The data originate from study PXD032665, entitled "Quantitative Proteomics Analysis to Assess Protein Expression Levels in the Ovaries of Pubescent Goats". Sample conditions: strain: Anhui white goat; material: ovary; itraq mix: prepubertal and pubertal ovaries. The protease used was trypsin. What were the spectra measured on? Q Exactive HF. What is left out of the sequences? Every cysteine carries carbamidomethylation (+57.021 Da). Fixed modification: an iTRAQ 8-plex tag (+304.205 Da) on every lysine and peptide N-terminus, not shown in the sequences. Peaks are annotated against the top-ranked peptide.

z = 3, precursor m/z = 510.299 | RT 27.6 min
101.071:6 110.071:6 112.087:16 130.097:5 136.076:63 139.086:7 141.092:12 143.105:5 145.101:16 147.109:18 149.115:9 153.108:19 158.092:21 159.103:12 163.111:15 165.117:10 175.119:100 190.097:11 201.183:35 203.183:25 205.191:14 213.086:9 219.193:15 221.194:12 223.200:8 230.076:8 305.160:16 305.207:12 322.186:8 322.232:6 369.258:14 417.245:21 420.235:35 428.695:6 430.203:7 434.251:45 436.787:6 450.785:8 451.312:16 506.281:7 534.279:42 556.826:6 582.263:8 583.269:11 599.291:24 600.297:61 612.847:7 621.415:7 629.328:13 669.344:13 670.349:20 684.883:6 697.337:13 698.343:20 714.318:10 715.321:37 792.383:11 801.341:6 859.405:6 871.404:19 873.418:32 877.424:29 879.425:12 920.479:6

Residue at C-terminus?
Arginine [R].

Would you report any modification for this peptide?
No modifications to list.

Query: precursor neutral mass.
It comes to 1527.875 Da, via (m/z − 1.00728) × 3.

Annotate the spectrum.
imm(R-NH3) 112.09; imm(Y) 136.08; y1-NH3+ 158.09; y1+ 175.12; b1++ 369.26; y3+ 417.25; b2++ 450.79; b4++ 556.83; y5+ 629.33; y6+ 792.38

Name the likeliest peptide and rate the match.
KYPDLER
Assignment confidence: high

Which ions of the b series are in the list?
b1, b2 and b4.